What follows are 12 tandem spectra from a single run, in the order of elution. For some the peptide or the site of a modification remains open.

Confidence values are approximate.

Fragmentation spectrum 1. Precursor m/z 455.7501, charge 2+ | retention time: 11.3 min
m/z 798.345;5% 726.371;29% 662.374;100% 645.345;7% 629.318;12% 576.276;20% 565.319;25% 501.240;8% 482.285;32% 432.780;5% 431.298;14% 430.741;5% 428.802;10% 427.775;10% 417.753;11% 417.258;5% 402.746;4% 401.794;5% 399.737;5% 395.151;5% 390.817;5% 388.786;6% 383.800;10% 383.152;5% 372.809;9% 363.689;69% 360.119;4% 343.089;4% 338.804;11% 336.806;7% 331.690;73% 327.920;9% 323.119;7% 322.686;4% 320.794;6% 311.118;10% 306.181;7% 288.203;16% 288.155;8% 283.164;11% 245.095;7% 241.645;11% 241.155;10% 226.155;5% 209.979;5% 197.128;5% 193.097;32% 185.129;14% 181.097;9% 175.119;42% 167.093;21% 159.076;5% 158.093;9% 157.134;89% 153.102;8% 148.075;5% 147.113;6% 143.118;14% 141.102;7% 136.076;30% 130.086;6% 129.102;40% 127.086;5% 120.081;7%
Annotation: 157.134: a2 | 158.093: y1-NH3 | 175.119: y1 | 185.129: b2 | 288.203: y2 | 331.690: y5-CH4SO++ | 363.689: y5++ | 482.285: y3 | 565.319: y4-CH4SO | 629.318: y4 | 662.374: y5-CH4SO | 726.371: y5
Putative peptide: ALPM[Oxidation]H[Carbamidomethyl]IR (high, 90%)
Bonds covered: 5 of 6

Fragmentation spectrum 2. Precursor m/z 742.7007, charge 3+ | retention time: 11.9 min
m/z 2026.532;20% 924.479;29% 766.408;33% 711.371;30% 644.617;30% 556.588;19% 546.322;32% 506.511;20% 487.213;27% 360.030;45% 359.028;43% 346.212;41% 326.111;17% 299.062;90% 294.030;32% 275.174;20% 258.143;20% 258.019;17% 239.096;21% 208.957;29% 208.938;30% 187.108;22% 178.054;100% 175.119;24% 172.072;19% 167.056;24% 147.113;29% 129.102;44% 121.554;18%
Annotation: 129.102: y1-H2O | 147.113: y1 | 172.072: int. GGG | 187.108: b2 | 258.143: y2-NH3 | 275.174: y2 | 346.212: y3 | 487.213: b5 | 546.322: y5 | 766.408: y7 | 924.479: y9
Putative peptide: VSDNAKTTAAGGGGNGTGYTVAQK isolated at M+1 (high, 85%)
Bonds covered: 8 of 23

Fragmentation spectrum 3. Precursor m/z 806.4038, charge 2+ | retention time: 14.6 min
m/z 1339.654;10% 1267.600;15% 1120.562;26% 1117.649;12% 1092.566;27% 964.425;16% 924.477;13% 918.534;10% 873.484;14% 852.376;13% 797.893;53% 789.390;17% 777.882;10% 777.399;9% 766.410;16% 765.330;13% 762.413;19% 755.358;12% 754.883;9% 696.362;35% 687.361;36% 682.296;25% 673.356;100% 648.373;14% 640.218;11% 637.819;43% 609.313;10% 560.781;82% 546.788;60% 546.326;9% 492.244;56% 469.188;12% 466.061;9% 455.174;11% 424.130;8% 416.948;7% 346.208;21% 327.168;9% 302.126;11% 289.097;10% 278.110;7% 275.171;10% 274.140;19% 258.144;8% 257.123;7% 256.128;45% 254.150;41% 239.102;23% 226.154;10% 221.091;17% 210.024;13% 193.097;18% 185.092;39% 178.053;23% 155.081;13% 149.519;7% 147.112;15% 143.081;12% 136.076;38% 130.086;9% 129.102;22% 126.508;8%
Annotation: 129.102: y1-H2O | 130.086: y1-NH3 | 136.076: Imm-Y | 147.112: y1 | 185.092: b2-H2O | 256.128: b3-H2O | 257.123: int. AAGG | 258.144: y2-NH3 | 274.140: b3 | 275.171: y2 | 327.168: b4-H2O | 346.208: y3 | 546.326: y5 | 766.410: y7 | 924.477: y9 | 1267.600: y14
Putative peptide: TTAAGGGGN[Deamidated]GTGYTVAQK (low, 60%); alternatively TTAAGGGGNGTGYTVAQK isolated at M+1 (very low, 30%)
Deamidation and a 13C precursor both add about 1 Da.

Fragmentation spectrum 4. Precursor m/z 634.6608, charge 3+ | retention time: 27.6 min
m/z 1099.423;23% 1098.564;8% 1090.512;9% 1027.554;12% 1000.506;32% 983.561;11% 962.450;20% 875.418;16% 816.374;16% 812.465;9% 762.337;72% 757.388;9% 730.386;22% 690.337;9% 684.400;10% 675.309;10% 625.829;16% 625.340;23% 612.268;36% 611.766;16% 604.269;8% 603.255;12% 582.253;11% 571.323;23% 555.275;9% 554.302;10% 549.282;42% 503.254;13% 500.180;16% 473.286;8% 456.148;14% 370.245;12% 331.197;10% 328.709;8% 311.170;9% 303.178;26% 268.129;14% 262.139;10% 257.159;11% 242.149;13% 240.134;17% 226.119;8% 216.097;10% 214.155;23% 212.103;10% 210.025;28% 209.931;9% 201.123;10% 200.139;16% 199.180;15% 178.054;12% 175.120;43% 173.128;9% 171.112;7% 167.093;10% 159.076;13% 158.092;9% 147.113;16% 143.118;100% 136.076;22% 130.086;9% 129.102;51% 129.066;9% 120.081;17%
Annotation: 120.081: b2-H2O++ | 158.092: y1-NH3 | 175.120: y1 | 240.134: b2-NH3 | 257.159: b2 | 303.178: y2 | 370.245: b3 | 503.254: y4 | 554.302: b5-NH3 | 571.323: b5 | 675.309: y5 | 684.400: b6 | 762.337: y6 | 812.465: b7 | 875.418: y7 | 962.450: y8 | 1027.554: b9 | 1090.512: y9
Putative peptide: KQISNLQQSISD[Carbamidomethyl]AEQR (high, 85%)
Bonds covered: 12 of 15

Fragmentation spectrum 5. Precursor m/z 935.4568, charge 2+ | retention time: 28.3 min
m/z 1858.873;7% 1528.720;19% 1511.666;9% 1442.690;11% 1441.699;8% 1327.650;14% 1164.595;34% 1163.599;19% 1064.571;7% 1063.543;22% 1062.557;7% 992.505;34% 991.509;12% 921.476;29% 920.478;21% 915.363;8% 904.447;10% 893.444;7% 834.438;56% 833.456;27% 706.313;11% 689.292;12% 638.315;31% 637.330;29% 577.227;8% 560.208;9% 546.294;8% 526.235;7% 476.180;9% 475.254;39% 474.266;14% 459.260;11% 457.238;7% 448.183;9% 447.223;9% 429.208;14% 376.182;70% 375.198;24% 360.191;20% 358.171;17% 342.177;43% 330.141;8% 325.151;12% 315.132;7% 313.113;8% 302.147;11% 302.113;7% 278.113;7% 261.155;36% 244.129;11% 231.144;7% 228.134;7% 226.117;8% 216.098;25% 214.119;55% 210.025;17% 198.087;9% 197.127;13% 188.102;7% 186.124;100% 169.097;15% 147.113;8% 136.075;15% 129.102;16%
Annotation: 129.102: y1-H2O | 136.075: Imm-Y | 147.113: y1 | 186.124: a2 | 188.102: int. QS-CO | 197.127: int. PV | 198.087: int. QS-H2O | 214.119: b2 | 216.098: int. QS | 228.134: int. VQ | 244.129: y2-NH3 | 261.155: y2 | 278.113: int. NY | 325.151: b3-NH3 | 330.141: int. QSN | 342.177: b3 | 358.171: y3-H2O | 360.191: int. PVY | 376.182: y3 | 429.208: b4 | 447.223: int. SPVY | 457.238: y4-H2O | 459.260: int. PVYV | 475.254: y4 | 638.315: y5 | 689.292: b6-NH3 | 706.313: b6 | 834.438: y7 | 904.447: y8-NH3 | 921.476: y8 | 992.505: y9 | 1063.543: y10 | 1164.595: y11 | 1327.650: y12 | 1441.699: y13 | 1442.690: y13 isotope | 1528.720: y14
Putative peptide: NVQSNYTAASPVYVN[Deamidated]NK (high, 85%)
Bonds covered: 14 of 16

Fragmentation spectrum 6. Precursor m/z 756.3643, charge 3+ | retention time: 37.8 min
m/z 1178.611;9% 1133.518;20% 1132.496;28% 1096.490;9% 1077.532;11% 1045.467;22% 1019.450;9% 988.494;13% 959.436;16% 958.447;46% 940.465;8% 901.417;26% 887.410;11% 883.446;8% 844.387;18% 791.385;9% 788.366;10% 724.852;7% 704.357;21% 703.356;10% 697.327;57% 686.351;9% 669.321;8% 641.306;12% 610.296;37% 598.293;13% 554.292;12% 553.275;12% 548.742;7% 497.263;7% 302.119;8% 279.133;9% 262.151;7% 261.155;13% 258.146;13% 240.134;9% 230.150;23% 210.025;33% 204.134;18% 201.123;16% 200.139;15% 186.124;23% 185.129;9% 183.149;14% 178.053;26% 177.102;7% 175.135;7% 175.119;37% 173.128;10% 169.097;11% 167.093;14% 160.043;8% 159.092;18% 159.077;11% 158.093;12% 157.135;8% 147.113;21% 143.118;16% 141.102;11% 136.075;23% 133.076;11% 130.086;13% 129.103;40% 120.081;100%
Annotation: 120.081: Imm-F | 143.118: a1 | 158.093: y1-NH3 | 173.128: int. SL-CO | 175.119: y1 | 186.124: int. KG | 201.123: int. SL | 230.150: a2 | 240.134: b2-H2O | 258.146: b2 | 262.151: y2 | 553.275: y5 | 610.296: y6 | 686.351: b7-H2O | 697.327: y7 | 704.357: b7 | 844.387: y8 | 901.417: y9 | 958.447: y10 | 988.494: b11 | 1045.467: y11 | 1132.496: y12
Putative peptide: [Carbamidomethyl]-ISSSKGSLGGGFSSGGFSGGSFSR (moderate, 70%)

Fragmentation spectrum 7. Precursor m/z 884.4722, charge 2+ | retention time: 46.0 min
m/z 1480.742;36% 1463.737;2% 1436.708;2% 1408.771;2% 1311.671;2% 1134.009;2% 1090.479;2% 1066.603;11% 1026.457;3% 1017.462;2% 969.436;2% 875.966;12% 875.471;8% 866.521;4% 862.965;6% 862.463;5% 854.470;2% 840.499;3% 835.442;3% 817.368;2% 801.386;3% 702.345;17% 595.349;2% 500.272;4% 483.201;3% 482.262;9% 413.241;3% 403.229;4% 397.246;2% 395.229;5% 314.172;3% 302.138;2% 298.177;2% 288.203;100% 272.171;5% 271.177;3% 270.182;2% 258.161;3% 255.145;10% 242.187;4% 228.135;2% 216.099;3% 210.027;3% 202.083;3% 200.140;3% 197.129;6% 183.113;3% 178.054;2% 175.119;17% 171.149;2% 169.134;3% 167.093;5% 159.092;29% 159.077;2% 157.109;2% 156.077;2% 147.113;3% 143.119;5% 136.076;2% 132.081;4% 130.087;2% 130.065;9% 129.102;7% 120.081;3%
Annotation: 157.109: y1-H2O | 169.134: a2 | 175.119: y1 | 197.129: b2 | 202.083: int. NS | 271.177: y2-NH3 | 288.203: y2 | 298.177: int. PVT | 395.229: int. PVTP | 397.246: b4 | 403.229: y3 | 702.345: b7 | 875.471: parent-H2O++ | 875.966: parent-NH3++ | 1066.603: y9 | 1480.742: b14
Putative peptide: VPVTPADNSLVHLDLR with a sodium ion in place of a proton (+21.982 Da) (unlocalised) (low, 40%)

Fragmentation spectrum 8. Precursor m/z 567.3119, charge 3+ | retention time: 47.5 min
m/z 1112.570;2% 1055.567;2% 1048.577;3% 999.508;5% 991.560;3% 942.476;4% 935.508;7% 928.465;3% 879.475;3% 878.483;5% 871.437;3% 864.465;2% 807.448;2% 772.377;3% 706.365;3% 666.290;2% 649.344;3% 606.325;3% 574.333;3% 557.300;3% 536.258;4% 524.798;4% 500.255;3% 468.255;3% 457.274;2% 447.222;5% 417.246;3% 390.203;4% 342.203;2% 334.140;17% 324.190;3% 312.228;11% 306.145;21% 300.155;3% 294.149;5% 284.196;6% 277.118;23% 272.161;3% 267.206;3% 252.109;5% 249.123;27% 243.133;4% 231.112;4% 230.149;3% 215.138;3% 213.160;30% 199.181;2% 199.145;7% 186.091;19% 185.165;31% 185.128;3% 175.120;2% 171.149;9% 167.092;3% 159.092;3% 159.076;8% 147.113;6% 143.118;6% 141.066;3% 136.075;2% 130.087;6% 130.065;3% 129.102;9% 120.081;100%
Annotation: no assignments
Putative peptide: none found

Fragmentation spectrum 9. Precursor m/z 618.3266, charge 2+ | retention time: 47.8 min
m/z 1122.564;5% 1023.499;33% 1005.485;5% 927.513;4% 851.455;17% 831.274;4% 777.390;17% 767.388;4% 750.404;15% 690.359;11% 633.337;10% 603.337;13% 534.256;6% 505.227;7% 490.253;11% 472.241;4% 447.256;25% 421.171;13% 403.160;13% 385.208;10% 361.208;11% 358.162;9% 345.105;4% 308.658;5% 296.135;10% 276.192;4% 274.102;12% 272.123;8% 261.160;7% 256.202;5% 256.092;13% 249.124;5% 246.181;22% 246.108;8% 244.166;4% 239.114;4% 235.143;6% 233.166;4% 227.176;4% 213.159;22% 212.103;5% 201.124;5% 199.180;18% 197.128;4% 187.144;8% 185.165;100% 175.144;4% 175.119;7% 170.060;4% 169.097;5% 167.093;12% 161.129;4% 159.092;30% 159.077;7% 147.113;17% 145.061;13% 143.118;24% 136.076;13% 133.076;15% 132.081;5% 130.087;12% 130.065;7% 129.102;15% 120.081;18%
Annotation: 120.081: Imm-F | 129.102: y1-H2O | 130.087: y1-NH3 | 147.113: y1 | 185.165: a2 | 213.159: b2 | 233.166: int. FL-CO | 246.108: int. D[Carbamidomethyl]T-CO | 246.181: y2 | 249.124: int. TF | 256.092: int. D[Carbamidomethyl]T-H2O | 261.160: int. FL | 272.123: int. VD[Carbamidomethyl] | 274.102: int. D[Carbamidomethyl]T | 358.162: int. LED | 361.208: y3 | 385.208: b3 | 403.160: int. D[Carbamidomethyl]TF-H2O | 421.171: int. D[Carbamidomethyl]TF | 472.241: y4-H2O | 490.253: y4 | 505.227: int. FLED | 534.256: int. D[Carbamidomethyl]TFL | 603.337: y5 | 750.404: y6 | 851.455: y7 | 1005.485: y8-H2O | 1023.499: y8 | 1122.564: y9
Putative peptide: LVD[Carbamidomethyl]TFLEDVK (high, 90%)
Bonds covered: 9 of 9

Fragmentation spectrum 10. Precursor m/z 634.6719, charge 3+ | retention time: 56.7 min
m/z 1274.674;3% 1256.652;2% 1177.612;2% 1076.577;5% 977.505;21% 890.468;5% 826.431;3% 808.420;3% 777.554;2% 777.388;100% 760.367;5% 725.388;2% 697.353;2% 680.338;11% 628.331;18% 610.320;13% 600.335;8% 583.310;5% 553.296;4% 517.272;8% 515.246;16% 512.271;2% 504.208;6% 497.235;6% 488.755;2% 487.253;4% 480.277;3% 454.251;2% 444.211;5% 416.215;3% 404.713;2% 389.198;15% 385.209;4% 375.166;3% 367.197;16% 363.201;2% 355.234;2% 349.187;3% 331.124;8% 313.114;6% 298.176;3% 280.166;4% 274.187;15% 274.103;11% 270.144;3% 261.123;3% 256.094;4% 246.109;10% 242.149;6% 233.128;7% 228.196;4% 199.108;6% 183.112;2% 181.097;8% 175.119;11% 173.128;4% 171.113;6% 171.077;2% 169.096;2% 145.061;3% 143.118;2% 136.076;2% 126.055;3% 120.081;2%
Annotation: 136.076: Imm-Y | 143.118: int. GL-CO | 145.061: a1 | 171.113: int. GL | 175.119: y1 | 181.097: int. PT-H2O | 199.108: int. PT | 233.128: int. PY-CO | 242.149: int. GLA | 246.109: a2 | 256.094: b2-H2O | 261.123: int. PY | 274.103: b2 | 274.187: y2 | 280.166: int. PTV-H2O | 298.176: int. PTV | 313.114: b3-H2O | 331.124: b3 | 355.234: int. GLAL | 375.166: int. PYN | 385.209: int. PTVS | 389.198: y6++ | 416.215: a4 | 444.211: b4 | 487.253: a5 | 497.235: b5-H2O | 504.208: int. PYNE | 515.246: b5 | 517.272: y4 | 600.335: a6 | 610.320: b6-H2O | 628.331: b6 | 680.338: y5 | 725.388: b7 | 760.367: y6-NH3 | 777.388: y6 | 808.420: b8-H2O | 826.431: b8 | 890.468: y7 | 977.505: y8 | 1076.577: y9 | 1177.612: y10 | 1256.652: y11-H2O | 1274.674: y11
Putative peptide: [Carbamidomethyl]-DTGLALPTVSLPYNEVR (low, 40%); alternatively D[Carbamidomethyl]TGLALPTVSLPYNEVR (very low, 35%)
The peaks do not settle the modification site.

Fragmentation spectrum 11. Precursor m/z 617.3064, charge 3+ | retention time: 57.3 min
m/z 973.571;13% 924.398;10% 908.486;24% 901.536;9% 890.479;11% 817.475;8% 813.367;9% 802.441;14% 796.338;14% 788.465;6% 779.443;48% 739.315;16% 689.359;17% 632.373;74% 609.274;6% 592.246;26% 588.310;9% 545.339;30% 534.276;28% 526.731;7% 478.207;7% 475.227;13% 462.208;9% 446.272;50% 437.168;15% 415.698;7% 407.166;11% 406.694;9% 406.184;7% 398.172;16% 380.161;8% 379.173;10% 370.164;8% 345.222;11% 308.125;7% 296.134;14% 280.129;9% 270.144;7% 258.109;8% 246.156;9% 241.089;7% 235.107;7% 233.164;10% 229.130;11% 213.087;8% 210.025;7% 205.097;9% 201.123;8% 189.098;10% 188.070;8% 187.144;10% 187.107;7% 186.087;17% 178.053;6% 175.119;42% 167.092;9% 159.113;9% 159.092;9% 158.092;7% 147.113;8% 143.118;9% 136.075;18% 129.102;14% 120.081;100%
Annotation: 120.081: Imm-F | 158.092: y1-NH3 | 159.113: int. SV-CO | 175.119: y1 | 186.087: int. AN | 187.107: int. SV | 201.123: int. VT | 205.097: int. FG | 213.087: b2-NH3 | 229.130: y2-NH3 | 235.107: int. FS | 246.156: y2 | 258.109: int. QE | 296.134: b6-H2O++ | 345.222: y3 | 370.164: b7-NH3++ | 406.184: b4-H2O | 407.166: b4-NH3 | 446.272: y4 | 462.208: b9-H2O++ | 478.207: b5-NH3 | 526.731: b10-H2O++ | 545.339: y5 | 592.246: b6-NH3 | 609.274: b6 | 632.373: y6 | 739.315: b7-NH3 | 779.443: y7 | 796.338: b8-NH3 | 813.367: b8 | 890.479: y8-H2O | 908.486: y8 | 924.398: b9-NH3
Putative peptide: QTGHANFGQEFSVTVAR isolated at M+1 (very high, 99%)
Bonds covered: 10 of 16

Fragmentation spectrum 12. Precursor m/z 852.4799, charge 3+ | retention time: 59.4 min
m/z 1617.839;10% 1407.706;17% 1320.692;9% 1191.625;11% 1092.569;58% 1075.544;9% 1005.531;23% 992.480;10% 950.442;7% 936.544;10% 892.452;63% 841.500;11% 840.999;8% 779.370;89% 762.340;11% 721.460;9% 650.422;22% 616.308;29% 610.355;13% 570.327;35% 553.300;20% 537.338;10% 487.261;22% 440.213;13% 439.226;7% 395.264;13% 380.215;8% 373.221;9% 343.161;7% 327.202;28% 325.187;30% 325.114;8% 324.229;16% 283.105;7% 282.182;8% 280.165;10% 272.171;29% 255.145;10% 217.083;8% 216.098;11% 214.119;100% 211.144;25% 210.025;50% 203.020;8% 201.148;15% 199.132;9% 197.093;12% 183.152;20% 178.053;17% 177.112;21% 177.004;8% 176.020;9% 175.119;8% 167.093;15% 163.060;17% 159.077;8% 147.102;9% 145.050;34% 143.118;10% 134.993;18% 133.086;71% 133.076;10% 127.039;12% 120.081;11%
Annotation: 175.119: y1 | 197.093: b2-NH3 | 211.144: int. LP | 214.119: b2 | 216.098: int. TN | 217.083: int. SE | 255.145: y2-NH3 | 272.171: y2 | 324.229: int. LPL | 325.187: int. NLP | 327.202: b3 | 373.221: y3 | 395.264: int. PLLA | 487.261: y4 | 537.338: b5 | 610.355: int. PLLATN | 616.308: y5 | 650.422: b6 | 721.460: b7 | 762.340: y6-NH3 | 779.370: y6 | 892.452: y7 | 936.544: b9 | 1005.531: y8 | 1075.544: y9-NH3 | 1092.569: y9 | 1191.625: y10 | 1320.692: y11 | 1407.706: y12 | 1617.839: y14
Putative peptide: VNLPLLATNPLSEVSLIYENTPR isolated at M+2 (high, 90%)
Bonds covered: 18 of 22

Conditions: Biological source: Megalocytivirus sp. Experimental condition: strain: FD201807; material: purified virions; genome: OQ475017. For digestion, trypsin was used. The peptide ions were fragmented by HCD; the mass spectrometer was Q Exactive HF.